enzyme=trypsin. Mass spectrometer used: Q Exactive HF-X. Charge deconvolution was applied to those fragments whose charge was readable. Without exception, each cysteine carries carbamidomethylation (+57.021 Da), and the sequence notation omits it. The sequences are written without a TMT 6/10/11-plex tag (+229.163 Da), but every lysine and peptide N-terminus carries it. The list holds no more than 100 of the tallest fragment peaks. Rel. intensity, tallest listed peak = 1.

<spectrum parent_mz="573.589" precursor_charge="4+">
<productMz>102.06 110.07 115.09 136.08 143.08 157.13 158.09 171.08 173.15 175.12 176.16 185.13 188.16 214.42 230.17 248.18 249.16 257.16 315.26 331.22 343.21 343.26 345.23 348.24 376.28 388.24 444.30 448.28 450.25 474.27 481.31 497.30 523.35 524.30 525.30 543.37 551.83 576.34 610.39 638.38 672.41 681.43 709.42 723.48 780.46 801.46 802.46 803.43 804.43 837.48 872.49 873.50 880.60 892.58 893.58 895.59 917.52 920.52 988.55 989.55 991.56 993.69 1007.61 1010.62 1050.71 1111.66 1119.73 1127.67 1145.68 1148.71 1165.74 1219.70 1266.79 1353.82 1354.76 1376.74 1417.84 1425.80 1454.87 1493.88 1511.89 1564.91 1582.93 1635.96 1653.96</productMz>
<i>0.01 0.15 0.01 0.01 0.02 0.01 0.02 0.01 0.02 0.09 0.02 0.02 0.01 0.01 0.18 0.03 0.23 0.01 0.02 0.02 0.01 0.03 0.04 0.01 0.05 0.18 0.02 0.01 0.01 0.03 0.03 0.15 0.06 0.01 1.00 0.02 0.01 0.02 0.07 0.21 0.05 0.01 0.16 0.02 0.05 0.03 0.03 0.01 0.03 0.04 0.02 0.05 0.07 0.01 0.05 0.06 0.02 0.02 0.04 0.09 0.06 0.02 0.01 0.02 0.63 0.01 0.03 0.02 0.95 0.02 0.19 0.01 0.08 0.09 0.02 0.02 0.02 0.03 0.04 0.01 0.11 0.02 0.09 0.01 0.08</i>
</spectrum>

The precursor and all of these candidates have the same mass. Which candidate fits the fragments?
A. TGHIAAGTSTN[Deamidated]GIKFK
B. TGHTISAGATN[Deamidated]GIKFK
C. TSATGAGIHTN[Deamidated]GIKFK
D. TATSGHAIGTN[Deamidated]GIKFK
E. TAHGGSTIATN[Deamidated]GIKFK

Result: A, TGHIAAGTSTN[Deamidated]GIKFK. Matched b and y ions: 19 for A, 10 for B, 8 for C, 8 for D and 8 for E.

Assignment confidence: 0.98
Fragment matches:
| m/z | ion |
|---|---|
| 376.28 | y1 |
| 523.35 | y2 |
| 880.60 | y3 |
| 993.69 | y4 |
| 1050.71 | y5 |
| 1165.74 | y6 |
| 1266.79 | y7 |
| 1353.82 | y8 |
| 1454.87 | y9 |
| 1511.89 | y10 |
| 1582.93 | y11 |
| 1653.96 | y12 |
| 331.22 | b1 |
| 388.24 | b2 |
| 525.30 | b3 |
| 638.38 | b4 |
| 709.42 | b5 |
| 780.46 | b6 |
| 837.48 | b7 |
| 1148.71 | y6-NH3 |
| 1493.88 | y10-H2O |
| 1564.91 | y11-H2O |
| 1635.96 | y12-H2O |
| 920.52 | b8-H2O |
| 497.30 | a3 |
| 610.39 | a4 |
| 681.43 | a5 |
| 115.09 | int(AA-CO) |
| 143.08 | int(AA) |
| 157.13 | int(IA-CO) |
| 185.13 | int(IA) |
| 110.07 | H immonium |
| 230.17 | tag ion |